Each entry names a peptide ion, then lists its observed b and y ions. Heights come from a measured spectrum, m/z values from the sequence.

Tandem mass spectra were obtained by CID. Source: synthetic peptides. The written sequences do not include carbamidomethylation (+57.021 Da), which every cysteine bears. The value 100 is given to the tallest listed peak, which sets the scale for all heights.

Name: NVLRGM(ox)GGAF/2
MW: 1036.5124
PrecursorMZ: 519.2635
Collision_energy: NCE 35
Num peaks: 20
166.086 12 y1
214.119 19 b2
237.123 7 y2
294.145 1 y3
327.203 9 b3
351.166 5 y4
401.205 4 b8++
412.708 7 y8++
436.724 63 b9++
462.242 7 y9++
483.304 18 b4
498.202 2 y5
540.325 2 b5
555.223 14 y6
687.361 18 b6
711.324 23 y7
744.382 5 b7
801.404 15 b8
824.408 100 y8
872.441 44 b9

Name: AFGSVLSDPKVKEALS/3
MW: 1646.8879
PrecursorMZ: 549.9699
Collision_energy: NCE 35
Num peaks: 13
219.113 9 b2
363.166 1 b4
436.266 22 y8++
462.235 2 b5
493.779 2 y9++
593.838 10 y11++
643.372 7 y12++
662.351 3 b7
686.888 9 y13++
715.398 100 y14++
771.930 3 b15++
777.378 5 b8
788.933 5 y15++

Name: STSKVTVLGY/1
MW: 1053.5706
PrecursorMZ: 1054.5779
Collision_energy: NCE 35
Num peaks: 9
404.214 5 b4
503.282 27 b5
604.330 12 b6
651.371 1 y6
703.398 62 b7
779.466 4 y7
816.483 100 b8
866.498 6 y8
873.504 45 b9